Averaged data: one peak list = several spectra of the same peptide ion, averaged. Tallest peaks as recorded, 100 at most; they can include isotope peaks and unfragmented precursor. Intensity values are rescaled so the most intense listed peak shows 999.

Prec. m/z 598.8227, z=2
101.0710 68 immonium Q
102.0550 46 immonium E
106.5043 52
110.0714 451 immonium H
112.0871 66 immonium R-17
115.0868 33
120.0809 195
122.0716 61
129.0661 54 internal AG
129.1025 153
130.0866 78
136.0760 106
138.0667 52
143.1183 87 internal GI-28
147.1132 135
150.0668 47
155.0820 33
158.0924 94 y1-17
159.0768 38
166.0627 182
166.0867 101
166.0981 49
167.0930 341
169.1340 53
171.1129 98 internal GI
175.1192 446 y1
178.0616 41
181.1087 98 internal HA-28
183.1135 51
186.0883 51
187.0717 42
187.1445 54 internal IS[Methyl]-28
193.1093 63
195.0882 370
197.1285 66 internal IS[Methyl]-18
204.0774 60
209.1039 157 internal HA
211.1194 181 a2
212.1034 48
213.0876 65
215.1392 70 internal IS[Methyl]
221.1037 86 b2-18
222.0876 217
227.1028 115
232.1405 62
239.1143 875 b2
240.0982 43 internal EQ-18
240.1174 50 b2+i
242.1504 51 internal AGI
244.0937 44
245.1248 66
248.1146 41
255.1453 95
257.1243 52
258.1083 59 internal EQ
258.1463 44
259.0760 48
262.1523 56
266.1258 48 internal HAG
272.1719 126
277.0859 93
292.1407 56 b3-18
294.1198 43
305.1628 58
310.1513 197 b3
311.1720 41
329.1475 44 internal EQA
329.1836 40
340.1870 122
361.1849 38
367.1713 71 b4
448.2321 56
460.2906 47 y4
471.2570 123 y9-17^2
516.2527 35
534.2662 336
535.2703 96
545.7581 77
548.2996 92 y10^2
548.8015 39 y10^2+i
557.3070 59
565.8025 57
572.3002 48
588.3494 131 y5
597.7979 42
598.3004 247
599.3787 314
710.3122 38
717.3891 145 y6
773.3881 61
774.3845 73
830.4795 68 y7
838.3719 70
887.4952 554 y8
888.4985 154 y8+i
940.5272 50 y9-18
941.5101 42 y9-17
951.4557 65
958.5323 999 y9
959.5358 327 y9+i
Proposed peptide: THAGIEQAIS[Methyl]R
P(correct): 0.99
Elemental formula: C50H85N17O17
Calculated monoisotopic mass: 1195.6309 Da
From protein: Isocitrate lyase (aceA, P0A9G6)
Stretches of unproven order: A8-S10

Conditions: Taxonomy: Escherichia coli. How were the ions fragmented? By HCD.